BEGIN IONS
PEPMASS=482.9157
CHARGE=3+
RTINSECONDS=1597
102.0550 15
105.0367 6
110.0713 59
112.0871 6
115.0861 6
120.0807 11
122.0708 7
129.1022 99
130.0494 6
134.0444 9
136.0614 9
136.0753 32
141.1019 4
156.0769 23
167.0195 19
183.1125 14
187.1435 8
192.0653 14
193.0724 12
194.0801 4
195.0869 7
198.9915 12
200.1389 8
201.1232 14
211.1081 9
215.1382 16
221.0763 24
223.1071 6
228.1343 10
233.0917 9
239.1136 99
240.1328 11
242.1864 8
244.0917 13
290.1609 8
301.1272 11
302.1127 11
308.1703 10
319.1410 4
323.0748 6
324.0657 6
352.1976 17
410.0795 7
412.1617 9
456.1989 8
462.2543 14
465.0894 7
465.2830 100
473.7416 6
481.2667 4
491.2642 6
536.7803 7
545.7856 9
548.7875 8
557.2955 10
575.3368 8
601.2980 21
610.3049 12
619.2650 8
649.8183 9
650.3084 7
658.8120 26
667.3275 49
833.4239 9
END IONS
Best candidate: LNEEKEELKLSD 99%
Chemical formula: C61H103N15O25
Intensity explained: 24%
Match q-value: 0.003
Precursor neutral mass: 1445.725 Da
Order not fixed by the main ion series: none
What each peak is:
  667.33 y11^2+
  658.81 y11-17^2+
  221.08 y2
  601.30 y10-18^2+
  102.06 immonium E
  462.25 y4
  610.30 y10^2+
  228.13 b2
  557.30 b9^2+
  833.42 y7
  134.04 y1
  545.79 y9^2+
  211.11 b2-17
  575.34 y5
  200.14 a2
  536.78 y9-18^2+
  481.27 y8^2+

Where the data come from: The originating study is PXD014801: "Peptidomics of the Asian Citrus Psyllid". Sample origin: Diaphorina citri. Proteolytic digestion was not part of the sample preparation. What were the spectra measured on? Orbitrap Fusion Lumos.